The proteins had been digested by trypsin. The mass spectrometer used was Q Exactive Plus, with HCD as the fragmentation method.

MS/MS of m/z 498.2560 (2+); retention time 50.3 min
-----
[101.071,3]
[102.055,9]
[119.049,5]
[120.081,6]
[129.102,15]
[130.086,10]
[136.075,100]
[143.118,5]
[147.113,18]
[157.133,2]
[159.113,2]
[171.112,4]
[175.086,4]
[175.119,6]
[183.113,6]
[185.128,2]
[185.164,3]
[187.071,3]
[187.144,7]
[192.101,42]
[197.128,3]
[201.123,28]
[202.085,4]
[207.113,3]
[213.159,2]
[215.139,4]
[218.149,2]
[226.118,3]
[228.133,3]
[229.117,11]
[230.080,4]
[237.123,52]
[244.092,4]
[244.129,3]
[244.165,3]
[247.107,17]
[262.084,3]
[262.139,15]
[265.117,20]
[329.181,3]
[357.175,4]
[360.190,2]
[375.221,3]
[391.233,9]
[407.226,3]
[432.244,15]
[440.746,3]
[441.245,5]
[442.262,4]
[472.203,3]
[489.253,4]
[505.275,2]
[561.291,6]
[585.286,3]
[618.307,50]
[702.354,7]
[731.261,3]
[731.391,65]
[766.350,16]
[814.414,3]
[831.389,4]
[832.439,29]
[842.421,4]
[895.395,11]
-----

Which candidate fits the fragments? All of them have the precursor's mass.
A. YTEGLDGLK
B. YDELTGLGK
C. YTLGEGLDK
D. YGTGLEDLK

The answer is C. Matched fragment ions of the b and y series: 5 for A, 2 for B, 9 for C and 3 for D.

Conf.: secure, 99%
Peak assignments:
ion	m/z
y1	147.11
y2	262.14
y3	375.22
y4	432.24
y5	561.29
y6	618.31
y7	731.39
y8	832.44
b2	265.12
y1-H2O	129.10
y1-NH3	130.09
y2-H2O	244.13
b2-H2O	247.11
b3-H2O	360.19
b8-H2O	831.39
a2	237.12
precursor-H2O++	489.25
int. LG-CO	143.12
int. LG	171.11
int. GE	187.07
int. TL-CO	187.14
int. TL-H2O	197.13
int. LD-CO	201.12
int. TL	215.14
int. LD	229.12
int. GEG	244.09
int. LGEG	357.18
imm(E)	102.06
imm(Y)	136.08